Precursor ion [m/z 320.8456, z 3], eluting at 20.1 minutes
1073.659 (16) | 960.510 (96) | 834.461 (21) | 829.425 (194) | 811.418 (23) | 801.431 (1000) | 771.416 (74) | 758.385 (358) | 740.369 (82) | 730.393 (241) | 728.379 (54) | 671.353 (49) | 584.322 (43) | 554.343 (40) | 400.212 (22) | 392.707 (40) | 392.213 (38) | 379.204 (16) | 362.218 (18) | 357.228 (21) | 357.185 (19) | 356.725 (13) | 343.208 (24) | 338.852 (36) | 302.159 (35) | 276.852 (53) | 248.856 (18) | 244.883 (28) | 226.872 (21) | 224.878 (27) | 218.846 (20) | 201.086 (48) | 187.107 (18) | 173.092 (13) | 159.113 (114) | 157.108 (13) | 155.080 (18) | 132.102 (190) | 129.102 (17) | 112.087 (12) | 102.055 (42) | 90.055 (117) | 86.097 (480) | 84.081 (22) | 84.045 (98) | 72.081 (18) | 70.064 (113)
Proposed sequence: RAAERSSAL (leaning, 80%); RPRSSSGTL (doubtful, 15%)
Measured neutral mass: 959.515 Da
Annotated peaks under the best match:
  84.045 imm(E-H2O)
  86.097 imm(L/I)
  102.055 imm(E)
  112.087 imm(R-NH3)
  132.102 y(1)
  357.185 int(AER)
  584.322 b(5)
  671.353 b(6)
  730.393 a(7)
  740.369 b(7)-H2O
  758.385 b(7)
  801.431 a(8)
  811.418 b(8)-H2O
  829.425 b(8)
  960.510 prec

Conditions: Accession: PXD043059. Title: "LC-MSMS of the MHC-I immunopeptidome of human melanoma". The sample was obtained from Homo sapiens. Conditions of this sample: extract: MHC class I immunoprecipitated peptides. No protease was used to prepare these peptides. Analysis was carried out on orbitrap.